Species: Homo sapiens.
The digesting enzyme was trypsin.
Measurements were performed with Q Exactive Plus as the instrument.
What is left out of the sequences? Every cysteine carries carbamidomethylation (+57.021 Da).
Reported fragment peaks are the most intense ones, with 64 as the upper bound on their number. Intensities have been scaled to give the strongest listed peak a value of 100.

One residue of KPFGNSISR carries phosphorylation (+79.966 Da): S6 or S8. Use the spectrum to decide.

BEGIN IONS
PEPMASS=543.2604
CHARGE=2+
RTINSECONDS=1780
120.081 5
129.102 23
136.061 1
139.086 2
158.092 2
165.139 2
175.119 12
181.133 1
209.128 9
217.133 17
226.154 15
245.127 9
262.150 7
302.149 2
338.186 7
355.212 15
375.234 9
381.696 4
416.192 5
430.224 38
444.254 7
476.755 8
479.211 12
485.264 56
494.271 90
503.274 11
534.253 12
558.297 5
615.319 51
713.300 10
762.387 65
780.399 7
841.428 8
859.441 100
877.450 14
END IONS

Agreement with y2 at 262.150 and y3 at 375.234 is found for S6 but not for S8. S6 is the modified position, so the peptide reads KPFGNS[Phospho]ISR.

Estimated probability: 0.99
Fragment annotation: [(859.441, "y8-H3PO4"), (494.271, "prec-H3PO4^2"), (762.387, "y7-H3PO4"), (615.319, "y6-H3PO4"), (430.224, "y8-H3PO4^2"), (355.212, "b3-H2O"), (226.154, "b2"), (479.211, "y8^2"), (534.253, "prec-H2O^2"), (175.119, "y1"), (713.300, "y6"), (209.128, "b2-NH3"), (375.234, "y3"), (245.127, "y2-NH3"), (444.254, "y4-H3PO4"), (262.150, "y2"), (416.192, "internal PFGN"), (120.081, "imm F"), (558.297, "y5-H3PO4"), (381.696, "y7-H3PO4^2"), (158.092, "y1-NH3"), (302.149, "internal PFG")]